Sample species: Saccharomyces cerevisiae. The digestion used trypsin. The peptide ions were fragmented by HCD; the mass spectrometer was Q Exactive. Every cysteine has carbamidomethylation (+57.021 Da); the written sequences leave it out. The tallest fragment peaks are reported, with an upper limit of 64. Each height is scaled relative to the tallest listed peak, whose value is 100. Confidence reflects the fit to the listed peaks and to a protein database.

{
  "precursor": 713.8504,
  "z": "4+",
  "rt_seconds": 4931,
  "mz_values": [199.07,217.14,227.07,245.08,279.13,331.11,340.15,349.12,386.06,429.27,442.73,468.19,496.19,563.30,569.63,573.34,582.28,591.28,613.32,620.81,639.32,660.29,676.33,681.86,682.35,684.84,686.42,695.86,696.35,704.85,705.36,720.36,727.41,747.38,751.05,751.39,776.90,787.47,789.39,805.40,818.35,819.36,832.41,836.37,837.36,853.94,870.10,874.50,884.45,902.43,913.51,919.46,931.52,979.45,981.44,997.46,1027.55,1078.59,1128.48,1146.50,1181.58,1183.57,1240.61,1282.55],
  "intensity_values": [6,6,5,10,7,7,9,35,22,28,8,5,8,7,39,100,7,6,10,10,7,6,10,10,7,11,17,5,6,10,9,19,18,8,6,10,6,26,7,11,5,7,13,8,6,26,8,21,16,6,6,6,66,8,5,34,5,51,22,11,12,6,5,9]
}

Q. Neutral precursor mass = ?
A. With 1.00728 as the proton mass, (m/z − 1.00728) × 4 = 2851.372 Da.

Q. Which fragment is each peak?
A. 227.07 (b(2)-H2O), 245.08 (b(2)), 340.15 (b(3)-H2O), 442.73 (y(8)(2+)), 563.30 (y(11)(2+)), 569.63 (y(17)(3+)), 620.81 (y(12)(2+)), 676.33 (y(13)-NH3(2+)), 684.84 (y(13)(2+)), 720.36 (y(14)(2+)), 747.38 (y(7)), 751.05 (y(22)(3+)), 751.39 (y(22)(3+) isotope), 776.90 (y(15)(2+)), 789.39 (y(23)(3+)), 805.40 (y(16)(2+)), 832.41 (y(24)(3+)), 853.94 (y(17)(2+)), 870.10 (y(25)(3+)), 884.45 (y(8)), 1128.48 (b(10)-H2O), 1146.50 (b(10)), 1183.57 (y(23)(2+)), 1240.61 (y(12)), 1282.55 (b(12)-H2O)

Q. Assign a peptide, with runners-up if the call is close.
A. EDLEDTRGTEPGLAQDAAVHIDETAAK
Assignment confidence: high
Another precursor seems to contribute: NSM(ox)FGSTIPSTLR, charge 2, m/z 713.86; its peaks: 349.12 (b(3)), 496.19 (b(4)), 573.34 (y(5)), 686.42 (y(6)), 787.47 (y(7)), 874.50 (y(8)), 931.52 (y(9)), 1078.59 (y(10))